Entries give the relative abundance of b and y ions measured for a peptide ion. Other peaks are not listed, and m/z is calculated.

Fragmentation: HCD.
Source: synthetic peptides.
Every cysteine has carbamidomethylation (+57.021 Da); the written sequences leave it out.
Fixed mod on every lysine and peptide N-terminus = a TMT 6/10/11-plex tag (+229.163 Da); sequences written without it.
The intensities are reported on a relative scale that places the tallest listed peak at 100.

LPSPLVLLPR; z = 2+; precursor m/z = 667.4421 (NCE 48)
<peaks>
[175.119,49] y1
[272.172,77] y2
[343.254,100] b1
[385.256,17] y3
[440.307,9] b2
[498.340,24] y4
[527.339,53] b3
[597.408,19] y5
[624.392,2] b4
[710.492,18] y6
[737.476,74] b5
[807.545,22] y7
[836.544,29] b6
[894.577,8] y8
[949.628,5] b7
[991.630,64] y9
</peaks>

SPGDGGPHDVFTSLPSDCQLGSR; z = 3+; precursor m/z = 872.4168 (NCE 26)
<peaks>
[175.119,2] y1
[317.202,5] b1
[319.172,4] y3
[432.257,2] y4
[467.733,17] b8²⁺
[510.232,12] y9²⁺
[525.246,85] b9²⁺
[566.774,2] y10²⁺
[574.780,94] b10²⁺
[586.303,19] b4
[643.325,1] b5
[648.315,55] b11²⁺
[698.838,28] b12²⁺
[700.346,8] b6
[720.346,12] y6
[734.348,11] y13²⁺
[742.354,25] b13²⁺
[798.896,21] b14²⁺
[835.373,2] y7
[922.405,5] y8
[948.452,4] b17²⁺
[958.452,2] y17²⁺
[1015.473,7] y19²⁺
[1019.457,100] y9
[1132.542,11] y10
[1148.553,2] b10
[1219.574,15] y11
[1320.621,14] y12
[1467.690,11] y13
[1566.758,2] y14
</peaks>

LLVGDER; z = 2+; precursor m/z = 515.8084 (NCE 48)
<peaks>
[175.119,96] y1
[304.162,100] y2
[343.254,69] b1
[419.188,3] y3
[456.338,55] b2
[476.210,7] y4
[555.407,11] b3
[575.278,7] y5
[612.428,8] b4
[688.362,7] y6
[727.455,15] b5
</peaks>

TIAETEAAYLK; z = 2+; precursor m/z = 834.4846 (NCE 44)
<peaks>
[331.218,100] b1
[376.276,67] y1
[444.302,62] b2
[489.360,38] y2
[515.339,46] b3
[644.382,47] b4
[652.423,27] y3
[723.460,18] y4
[745.429,22] b5
[794.497,14] y5
[874.472,45] b6
[923.540,5] y6
[945.509,40] b7
[1016.546,29] b8
[1024.588,6] y7
[1153.630,3] y8
[1179.609,6] b9
[1224.667,5] y9
[1292.694,2] b10
[1337.751,2] y10
</peaks>

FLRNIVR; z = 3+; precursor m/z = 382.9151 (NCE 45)
<peaks>
[175.119,100] y1
[274.187,33] y2
[323.716,35] b3²⁺
[329.211,2] y5²⁺
[377.239,79] b1
[380.737,13] b4²⁺
[385.753,4] y6²⁺
[387.271,13] y3
[490.323,21] b2
[501.314,18] y4
[646.424,1] b3
</peaks>

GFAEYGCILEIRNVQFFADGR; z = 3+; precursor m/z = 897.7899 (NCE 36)
<peaks>
[175.119,8] y1
[232.140,100] y2
[287.192,7] b1
[347.167,3] y3
[418.204,3] y4
[434.260,7] b2
[505.297,7] b3
[565.273,4] y5
[605.310,1] y10²⁺
[634.340,21] b4
[661.852,24] y11²⁺
[712.341,5] y6
[726.373,2] y12²⁺
[797.403,9] b5
[819.929,5] b12²⁺
[839.457,2] y14²⁺
[840.400,7] y7
[854.425,10] b6
[876.951,4] b13²⁺
[919.473,1] y15²⁺
[926.485,5] b14²⁺
[939.468,6] y8
[947.983,4] y16²⁺
[990.514,16] b15²⁺
[1014.455,20] b7
[1029.515,11] y17²⁺
[1053.511,11] y9
[1064.048,10] b16²⁺
[1094.036,4] y18²⁺
[1127.539,13] b8
[1129.555,7] y19²⁺
[1137.583,7] b17²⁺
[1173.101,4] b18²⁺
[1203.089,5] y20²⁺
[1230.615,57] b19²⁺
[1240.623,7] b9
[1259.125,8] b20²⁺
[1322.696,1] y11
[1369.666,11] b10
[1482.750,1] b11
</peaks>

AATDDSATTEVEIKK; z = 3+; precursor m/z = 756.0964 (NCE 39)
<peaks>
[301.207,84] b1
[367.270,13] y2²⁺
[372.244,62] b2
[376.276,87] y1
[423.812,54] y3²⁺
[473.292,27] b3
[488.334,29] y4²⁺
[537.868,48] y5²⁺
[588.319,66] b4
[602.389,13] y6²⁺
[652.913,18] y7²⁺
[703.346,100] b5
[733.534,46] y2
[738.956,8] y9²⁺
[782.472,29] y10²⁺
[790.378,45] b6
[839.985,15] y11²⁺
[846.618,27] y3
[861.415,39] b7
[897.498,4] y12²⁺
[946.007,8] b14²⁺
[948.022,9] y13²⁺
[962.463,16] b8
[975.660,33] y4
[983.541,10] y14²⁺
[1063.510,6] b9
[1074.729,18] y5
[1192.553,17] b10
[1203.771,11] y6
[1291.621,6] b11
[1304.819,7] y7
[1405.867,8] y8
[1420.664,7] b12
[1533.748,3] b13
</peaks>

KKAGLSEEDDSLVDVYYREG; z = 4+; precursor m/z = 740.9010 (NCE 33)
<peaks>
[344.158,6] y5²⁺
[361.183,7] y3
[467.973,6] b7³⁺
[510.987,8] b8³⁺
[524.246,22] y4
[549.329,21] b9³⁺
[587.428,3] b1
[587.671,79] b10³⁺
[593.418,3] b5²⁺
[616.682,86] b11³⁺
[636.934,4] b6²⁺
[654.377,24] b12³⁺
[687.310,52] y5
[701.455,10] b7²⁺
[725.742,23] b14³⁺
[765.977,10] b8²⁺
[786.378,46] y6
[823.490,18] b9²⁺
[881.003,56] b10²⁺
[901.405,100] y7
[924.520,90] b11²⁺
[981.062,29] b12²⁺
[1000.473,46] y8
[1088.109,16] b14²⁺
[1113.557,6] y9
[1200.589,4] y10
</peaks>

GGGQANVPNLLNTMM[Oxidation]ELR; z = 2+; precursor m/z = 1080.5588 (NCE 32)
<peaks>
[175.119,21] y1
[287.192,8] b1
[288.203,24] y2
[344.213,5] b2
[401.235,8] b3
[417.246,5] y3
[529.293,26] b4
[600.330,18] b5
[714.373,68] b6
[813.442,100] b7
[910.412,5] y7
[1023.496,3] y8
[1024.537,8] b9
[1137.621,8] b10
[1250.705,8] b11
[1347.676,18] y11
[1364.748,3] b12
</peaks>

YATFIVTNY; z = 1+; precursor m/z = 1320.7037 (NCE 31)
<peaks>
[393.234,17] b1
[464.271,23] b2
[565.318,46] b3
[712.387,95] b4
[825.471,100] b5
[924.539,54] b6
[1025.587,17] b7
[1139.630,6] b8
</peaks>

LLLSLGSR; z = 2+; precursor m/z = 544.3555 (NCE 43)
<peaks>
[175.119,73] y1
[262.151,9] y2
[319.172,15] y3
[343.254,96] b1
[432.257,14] y4
[456.338,100] b2
[519.289,21] y5
[569.422,69] b3
[632.373,26] y6
[656.454,81] b4
[745.457,39] y7
[769.539,7] b5
[826.560,13] b6
</peaks>

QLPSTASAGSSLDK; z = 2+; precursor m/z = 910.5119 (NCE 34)
<peaks>
[358.229,100] b1
[376.276,71] y1
[471.313,92] b2
[491.303,11] y2
[568.366,2] b3
[604.387,5] y3
[655.398,5] b4
[675.359,4] y12²⁺
[691.419,8] y4
[731.901,4] y13²⁺
[756.445,6] b5
[778.451,6] y5
[827.482,7] b6
[835.472,15] y6
[906.509,9] y7
[914.514,5] b7
[985.552,4] b8
[993.541,11] y8
[1042.573,2] b9
[1064.578,6] y9
[1129.605,2] b10
[1165.626,3] y10
[1216.637,1] b11
[1252.658,3] y11
[1349.711,33] y12
[1444.748,8] b13
[1462.795,7] y13
</peaks>

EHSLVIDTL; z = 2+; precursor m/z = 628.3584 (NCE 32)
<peaks>
[132.102,4] y1
[233.150,29] y2
[348.698,89] b4²⁺
[359.213,4] b1
[398.232,100] b5²⁺
[454.774,11] b6²⁺
[496.272,10] b2
[512.287,66] b7²⁺
[562.811,16] b8²⁺
[583.304,23] b3
[696.388,54] b4
[795.456,78] b5
[908.540,22] b6
[1023.567,17] b7
</peaks>

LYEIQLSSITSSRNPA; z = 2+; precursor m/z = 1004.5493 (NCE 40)
<peaks>
[187.108,28] y2
[301.151,6] y3
[343.254,85] b1
[457.252,5] y4
[506.318,47] b2
[544.284,6] y5
[631.316,8] y6
[635.360,100] b3
[732.363,9] y7
[748.444,34] b4
[833.426,4] y15²⁺
[845.448,6] y8
[854.478,5] b13²⁺
[876.503,53] b5
[932.480,9] y9
[989.587,14] b6
[1019.512,13] y10
[1076.619,10] b7
[1132.596,14] y11
[1163.651,4] b8
[1260.654,15] y12
[1373.738,13] y13
[1502.781,9] y14
[1665.844,9] y15
</peaks>